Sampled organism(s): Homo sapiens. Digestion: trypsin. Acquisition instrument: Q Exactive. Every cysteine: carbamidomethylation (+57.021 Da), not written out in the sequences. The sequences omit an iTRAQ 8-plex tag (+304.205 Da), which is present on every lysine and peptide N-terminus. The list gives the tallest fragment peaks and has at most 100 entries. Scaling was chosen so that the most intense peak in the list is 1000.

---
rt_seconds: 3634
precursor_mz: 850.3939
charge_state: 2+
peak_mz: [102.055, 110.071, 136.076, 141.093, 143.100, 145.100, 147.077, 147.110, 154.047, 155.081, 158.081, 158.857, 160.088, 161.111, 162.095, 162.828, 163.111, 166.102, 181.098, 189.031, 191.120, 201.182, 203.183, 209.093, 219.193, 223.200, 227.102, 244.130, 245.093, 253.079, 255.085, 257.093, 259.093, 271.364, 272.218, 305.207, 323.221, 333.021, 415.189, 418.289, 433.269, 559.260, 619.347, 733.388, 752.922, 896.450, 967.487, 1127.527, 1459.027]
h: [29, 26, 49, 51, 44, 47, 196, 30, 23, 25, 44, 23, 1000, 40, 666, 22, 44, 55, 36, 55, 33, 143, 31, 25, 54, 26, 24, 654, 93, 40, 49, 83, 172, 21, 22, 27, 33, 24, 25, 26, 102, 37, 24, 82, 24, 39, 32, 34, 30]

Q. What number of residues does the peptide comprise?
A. Length: 11 residues.

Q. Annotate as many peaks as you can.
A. 244.130 -> y2, 147.077 -> y1, 433.269 -> b1, 733.388 -> b3, 136.076 -> imm. Y, 896.450 -> b4, 1127.527 -> b6, 967.487 -> b5, 619.347 -> b2, 227.102 -> y2-NH3

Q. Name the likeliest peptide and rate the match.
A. QWNYACMPTPQ - secure